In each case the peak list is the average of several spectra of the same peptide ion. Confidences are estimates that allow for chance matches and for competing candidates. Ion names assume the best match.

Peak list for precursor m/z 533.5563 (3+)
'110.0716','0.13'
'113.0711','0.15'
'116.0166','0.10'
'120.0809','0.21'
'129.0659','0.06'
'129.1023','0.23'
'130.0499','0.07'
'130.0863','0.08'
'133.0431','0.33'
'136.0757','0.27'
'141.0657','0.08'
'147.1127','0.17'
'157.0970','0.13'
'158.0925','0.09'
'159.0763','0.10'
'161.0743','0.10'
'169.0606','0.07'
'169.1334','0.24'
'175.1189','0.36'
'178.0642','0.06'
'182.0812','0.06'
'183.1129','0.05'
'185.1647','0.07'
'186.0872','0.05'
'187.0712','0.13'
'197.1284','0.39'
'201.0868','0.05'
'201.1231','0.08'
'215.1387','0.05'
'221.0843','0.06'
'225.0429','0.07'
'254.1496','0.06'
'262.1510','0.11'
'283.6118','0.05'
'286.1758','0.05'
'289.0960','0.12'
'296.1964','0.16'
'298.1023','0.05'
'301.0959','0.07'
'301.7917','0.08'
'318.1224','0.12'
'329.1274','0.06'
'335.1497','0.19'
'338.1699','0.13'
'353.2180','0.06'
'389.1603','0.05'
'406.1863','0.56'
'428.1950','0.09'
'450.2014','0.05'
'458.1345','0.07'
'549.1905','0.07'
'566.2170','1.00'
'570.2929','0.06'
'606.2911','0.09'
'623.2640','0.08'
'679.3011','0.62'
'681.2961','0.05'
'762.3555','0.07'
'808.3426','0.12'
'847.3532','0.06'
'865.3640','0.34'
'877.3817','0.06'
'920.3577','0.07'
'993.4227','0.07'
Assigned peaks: 129.1023 a2; 133.0431 imm. C(cam); 141.0657 int GT-H2O; 157.0970 b2; 158.0925 y1-NH3; 159.0763 int GT; 169.0606 int GE-H2O; 175.1189 y1; 186.0872 int QG; 187.0712 int GE; 283.6118 y4^2+; 289.0960 int C(+57.02)Q; 318.1224 y2-NH3; 335.1497 y2; 389.1603 y3-NH3; 406.1863 y3; 428.1950 b5-H2O; 549.1905 y4-NH3; 566.2170 y4; 679.3011 y5; 808.3426 y6; 847.3532 y7-H2O; 865.3640 y7; 920.3577 b9; 993.4227 y8
Interpretation: VGMGTC(+57.02)QGELC(+57.02)AC(+57.02)R, high, 99%
Mods: carbamidomethylation on C6, carbamidomethylation on C11 and carbamidomethylation on C13
Elemental formula: C60H103N21O22S4
Theoretical neutral mass: 1597.6469 Da
Share of listed intensity explained: 57%
Cleavages seen: 9 of 13
Protein: Anaerobic glycerol-3-phosphate dehydrogenase subunit A (glpA, P0A9C0)
Location: 465-478
Protein's organism: Escherichia coli
Residues the ladder does not order: V1-G2, M3-C6

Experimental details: Organism(s): Escherichia coli. Peptide fragmentation: HCD.